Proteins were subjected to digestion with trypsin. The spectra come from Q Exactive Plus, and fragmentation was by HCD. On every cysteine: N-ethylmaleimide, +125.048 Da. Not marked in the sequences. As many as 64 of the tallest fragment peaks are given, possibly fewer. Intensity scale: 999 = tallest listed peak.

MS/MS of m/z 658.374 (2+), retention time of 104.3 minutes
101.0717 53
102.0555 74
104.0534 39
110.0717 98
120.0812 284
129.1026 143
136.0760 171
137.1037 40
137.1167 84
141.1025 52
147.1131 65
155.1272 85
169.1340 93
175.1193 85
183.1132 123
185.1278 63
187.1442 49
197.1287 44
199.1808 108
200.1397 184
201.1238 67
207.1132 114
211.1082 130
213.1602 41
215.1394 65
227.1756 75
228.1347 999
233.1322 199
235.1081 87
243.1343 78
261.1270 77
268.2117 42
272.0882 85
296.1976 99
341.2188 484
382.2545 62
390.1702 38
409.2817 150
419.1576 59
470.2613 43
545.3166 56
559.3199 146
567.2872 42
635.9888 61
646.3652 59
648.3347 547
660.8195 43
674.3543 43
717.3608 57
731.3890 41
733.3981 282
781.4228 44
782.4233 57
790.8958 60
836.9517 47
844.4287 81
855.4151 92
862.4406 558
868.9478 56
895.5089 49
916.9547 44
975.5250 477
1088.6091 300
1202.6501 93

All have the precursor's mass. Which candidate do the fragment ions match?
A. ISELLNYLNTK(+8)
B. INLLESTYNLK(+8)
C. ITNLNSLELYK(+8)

Answer: B, INLLESTYNLK(+8).

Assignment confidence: 99%
Fragment annotation: 155.13 y1 | 268.21 y2 | 382.25 y3 | 545.32 y4 | 646.37 y5 | 733.40 y6 | 862.44 y7 | 975.53 y8 | 1088.61 y9 | 1202.65 y10 | 228.13 b2 | 341.22 b3 | 137.12 y1-H2O | 844.43 y7-H2O | 211.11 b2-NH3 | 200.14 a2 | 199.18 internal LL-CO | 215.14 internal LE-CO | 227.18 internal LL | 243.13 internal LE | 470.26 internal NLLE | 102.06 immonium E | 136.08 immonium Y